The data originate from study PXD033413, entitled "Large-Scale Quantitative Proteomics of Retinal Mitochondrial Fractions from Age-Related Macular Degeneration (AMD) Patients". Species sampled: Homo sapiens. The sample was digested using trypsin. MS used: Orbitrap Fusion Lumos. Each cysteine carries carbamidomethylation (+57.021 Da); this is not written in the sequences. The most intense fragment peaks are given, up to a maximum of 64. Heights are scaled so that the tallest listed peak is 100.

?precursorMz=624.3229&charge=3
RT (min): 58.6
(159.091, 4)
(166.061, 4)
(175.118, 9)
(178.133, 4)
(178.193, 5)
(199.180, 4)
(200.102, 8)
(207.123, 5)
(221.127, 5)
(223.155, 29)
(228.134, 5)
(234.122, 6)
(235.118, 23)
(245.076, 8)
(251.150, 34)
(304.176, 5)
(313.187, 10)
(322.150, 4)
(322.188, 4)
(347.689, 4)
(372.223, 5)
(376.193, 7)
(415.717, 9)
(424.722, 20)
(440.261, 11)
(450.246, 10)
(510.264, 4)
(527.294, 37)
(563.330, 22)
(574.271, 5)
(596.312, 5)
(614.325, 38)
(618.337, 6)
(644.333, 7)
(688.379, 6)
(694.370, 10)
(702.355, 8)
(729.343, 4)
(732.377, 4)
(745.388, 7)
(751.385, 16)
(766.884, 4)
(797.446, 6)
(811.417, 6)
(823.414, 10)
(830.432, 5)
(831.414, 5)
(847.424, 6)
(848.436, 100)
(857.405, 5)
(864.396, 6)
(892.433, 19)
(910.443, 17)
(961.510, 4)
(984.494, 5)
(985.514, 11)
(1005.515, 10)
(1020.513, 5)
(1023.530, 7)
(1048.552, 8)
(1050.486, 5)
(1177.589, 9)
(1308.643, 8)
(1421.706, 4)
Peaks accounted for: 848.436 y8; 614.325 y6; 527.294 y5; 251.150 b2; 223.155 a2; 235.118 int(PH); 563.330 b5; 424.722 y8^2; 892.433 b8-H2O; 910.443 b8; 751.385 y7; 694.370 b6; 1005.515 b9-H2O; 450.246 b4; 313.187 int(LAQ); 823.414 b7; 415.717 y8-H2O^2; 175.118 y1; 1177.589 y11; 200.102 int(AQ); 1048.552 y10; 1308.643 y12; 702.355 y13-H2O^2; 376.193 y7^2; 1023.530 b9; 304.176 b3-H2O; 596.312 y6-H2O; 831.414 y8-NH3; 207.123 int(PH-CO); 830.432 y8-H2O; 322.188 b3; 510.264 y5-NH3; 1421.706 y13; 347.689 b6^2; 322.150 int(PHS); 766.884 y14-NH3^2
Call: HLAQLMESIPHSPGPTR (confident)
PTMs: none | Elemental formula: C81H131N25O24S | Calculated monoisotopic mass: 1869.9520 Da | Intensity explained: 77% | Bond coverage: 12 of 16 | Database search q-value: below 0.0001 | Species: Homo sapiens